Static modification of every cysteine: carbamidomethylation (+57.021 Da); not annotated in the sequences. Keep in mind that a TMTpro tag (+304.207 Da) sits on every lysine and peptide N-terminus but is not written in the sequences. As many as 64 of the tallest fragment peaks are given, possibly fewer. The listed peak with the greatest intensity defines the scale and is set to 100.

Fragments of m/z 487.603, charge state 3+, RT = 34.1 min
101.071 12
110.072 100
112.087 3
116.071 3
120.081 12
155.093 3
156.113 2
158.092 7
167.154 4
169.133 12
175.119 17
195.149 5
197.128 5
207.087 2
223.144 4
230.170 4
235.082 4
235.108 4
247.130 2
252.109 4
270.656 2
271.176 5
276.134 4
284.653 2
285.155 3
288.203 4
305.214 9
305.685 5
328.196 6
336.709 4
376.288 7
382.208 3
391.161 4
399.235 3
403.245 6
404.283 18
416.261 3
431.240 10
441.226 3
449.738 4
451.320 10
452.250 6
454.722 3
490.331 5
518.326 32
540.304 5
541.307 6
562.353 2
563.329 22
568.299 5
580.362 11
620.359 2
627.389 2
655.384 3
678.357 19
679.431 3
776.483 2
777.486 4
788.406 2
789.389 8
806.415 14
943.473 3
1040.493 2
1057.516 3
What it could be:
* VNHQDFQLR - 99%
Modified residues: only the fixed ones | Calculated mass: 1459.7857 Da | Matched intensity: 70% | Bond coverage: 8 of 8 | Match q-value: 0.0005
Fragment assignments: {"immonium Q": 101.071, "immonium H": 110.072, "immonium R-NH3": 112.087, "immonium F": 120.081, "y(1)-NH3": 158.092, "y(1)": 175.119, "NH internal": 252.109, "y(2)-NH3": 271.176, "FQ internal": 276.134, "y(2)": 288.203, "cleaved tag": 305.214, "b(3)²⁺": 328.196, "a(1)": 376.288, "QDF internal": 391.161, "y(3)-NH3": 399.235, "b(1)": 404.283, "y(3)": 416.261, "b(5)-NH3²⁺": 441.226, "b(5)²⁺": 449.738, "a(2)": 490.331, "b(2)": 518.326, "y(4)": 563.329, "a(3)": 627.389, "b(3)": 655.384, "y(5)": 678.357, "y(6)-H2O": 788.406, "y(6)-NH3": 789.389, "y(6)": 806.415, "y(7)": 943.473, "y(8)-NH3": 1040.493, "y(8)": 1057.516}

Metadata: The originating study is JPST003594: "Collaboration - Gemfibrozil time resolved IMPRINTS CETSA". The origin of the sample is Homo sapiens. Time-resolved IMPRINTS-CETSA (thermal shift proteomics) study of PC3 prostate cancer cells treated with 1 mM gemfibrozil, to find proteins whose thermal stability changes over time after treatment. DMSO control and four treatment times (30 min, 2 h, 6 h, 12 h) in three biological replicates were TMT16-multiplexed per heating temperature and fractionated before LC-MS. Experimental condition: strain: PC3; fraction: 8. Proteins were subjected to digestion with trypsin. MS/MS on Q Exactive, fragmentation by HCD.